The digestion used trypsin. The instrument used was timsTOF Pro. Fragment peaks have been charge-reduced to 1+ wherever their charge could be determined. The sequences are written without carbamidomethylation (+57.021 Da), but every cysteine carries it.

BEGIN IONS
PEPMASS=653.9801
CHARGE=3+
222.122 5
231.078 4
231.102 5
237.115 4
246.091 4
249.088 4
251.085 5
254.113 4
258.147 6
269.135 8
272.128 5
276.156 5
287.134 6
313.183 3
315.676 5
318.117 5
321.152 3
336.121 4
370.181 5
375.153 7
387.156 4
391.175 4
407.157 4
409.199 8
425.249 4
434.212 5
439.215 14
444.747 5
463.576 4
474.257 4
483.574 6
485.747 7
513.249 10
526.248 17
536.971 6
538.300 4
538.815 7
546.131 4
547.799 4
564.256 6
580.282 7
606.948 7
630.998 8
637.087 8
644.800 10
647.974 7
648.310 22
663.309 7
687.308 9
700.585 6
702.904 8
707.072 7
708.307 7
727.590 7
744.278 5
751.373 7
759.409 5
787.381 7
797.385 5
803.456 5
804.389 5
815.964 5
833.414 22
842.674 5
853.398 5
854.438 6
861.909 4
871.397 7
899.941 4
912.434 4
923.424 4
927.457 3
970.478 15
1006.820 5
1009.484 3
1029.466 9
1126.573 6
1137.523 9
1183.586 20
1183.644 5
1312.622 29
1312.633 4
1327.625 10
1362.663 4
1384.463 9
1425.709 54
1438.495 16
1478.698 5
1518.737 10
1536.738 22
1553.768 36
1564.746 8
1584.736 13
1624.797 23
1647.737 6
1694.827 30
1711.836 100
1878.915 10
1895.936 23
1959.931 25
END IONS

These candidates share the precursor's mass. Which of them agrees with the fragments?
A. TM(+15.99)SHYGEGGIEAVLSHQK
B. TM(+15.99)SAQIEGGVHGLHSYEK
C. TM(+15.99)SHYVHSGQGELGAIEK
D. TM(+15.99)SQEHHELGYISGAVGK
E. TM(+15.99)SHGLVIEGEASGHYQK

Choice B, TM(+15.99)SAQIEGGVHGLHSYEK.

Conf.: very high, 99%
Fragment assignments: b2-H2O 231.078; b2 249.088; y2-H2O 258.147; y2 276.156; int SAQ 287.134; b3-H2O 318.117; b3 336.121; b4 407.157; y3 439.215; y8++ 485.747; y4 526.248; b11++ 564.256; parent-H2O+++ 647.974; b6 648.310; y5 663.309; y15-NH3++ 804.389; y7 833.414; y8 970.478; y10 1126.573; y11 1183.586; y12 1312.633; y13 1425.709; y14-NH3 1536.738; y14 1553.768; y15 1624.797; y16-NH3 1694.827; y16 1711.836; parent 1959.931